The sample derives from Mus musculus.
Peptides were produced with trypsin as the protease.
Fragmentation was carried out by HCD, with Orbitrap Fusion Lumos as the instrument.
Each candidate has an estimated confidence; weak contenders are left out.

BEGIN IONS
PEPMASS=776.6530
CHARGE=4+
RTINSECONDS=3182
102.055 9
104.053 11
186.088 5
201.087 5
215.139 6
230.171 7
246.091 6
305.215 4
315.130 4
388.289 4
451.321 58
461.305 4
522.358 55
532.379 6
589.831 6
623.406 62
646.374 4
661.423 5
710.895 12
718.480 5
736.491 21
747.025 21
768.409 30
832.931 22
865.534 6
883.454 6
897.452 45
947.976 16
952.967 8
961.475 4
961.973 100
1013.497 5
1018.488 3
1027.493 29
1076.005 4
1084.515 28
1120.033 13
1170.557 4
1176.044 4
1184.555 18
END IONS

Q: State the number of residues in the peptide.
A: 21 residues.

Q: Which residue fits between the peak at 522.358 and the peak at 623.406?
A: The gap amounts to 101.048; the matching residue is threonine (T) at residue mass 101.048.

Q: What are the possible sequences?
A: VK(tmtpro)EMTERLEDEEEMNAELTAK(tmtpro) [secure]

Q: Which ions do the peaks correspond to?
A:
| m/z | ion |
|---|---|
| 102.055 | E immonium |
| 104.053 | M immonium |
| 186.088 | int NA |
| 201.087 | int AE |
| 215.139 | int LT |
| 246.091 | int MN |
| 305.215 | intact tag |
| 315.130 | int NAE |
| 451.321 | y1 |
| 522.358 | y2 |
| 532.379 | b2 |
| 589.831 | b7^2 |
| 623.406 | y3 |
| 646.374 | b8^2 |
| 661.423 | b3 |
| 710.895 | b9^2 |
| 718.480 | y4-H2O |
| 736.491 | y4 |
| 747.025 | b16^3 |
| 768.409 | b10^2 |
| 832.931 | b11^2 |
| 865.534 | y5 |
| 897.452 | b12^2 |
| 952.967 | b13-H2O^2 |
| 961.973 | b13^2 |
| 1018.488 | b14-H2O^2 |
| 1027.493 | b14^2 |
| 1076.005 | b15-NH3^2 |
| 1084.515 | b15^2 |
| 1120.033 | b16^2 |
| 1176.044 | b17-NH3^2 |
| 1184.555 | b17^2 |

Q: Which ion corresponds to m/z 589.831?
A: m/z 589.831 is labelled b7^2, which refers to the first 7 residues (VKEMTER), charge 2+.

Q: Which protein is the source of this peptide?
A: Myosin-6 (Myh6, Q02566), residues 921 to 941 (shared; other genes: 1).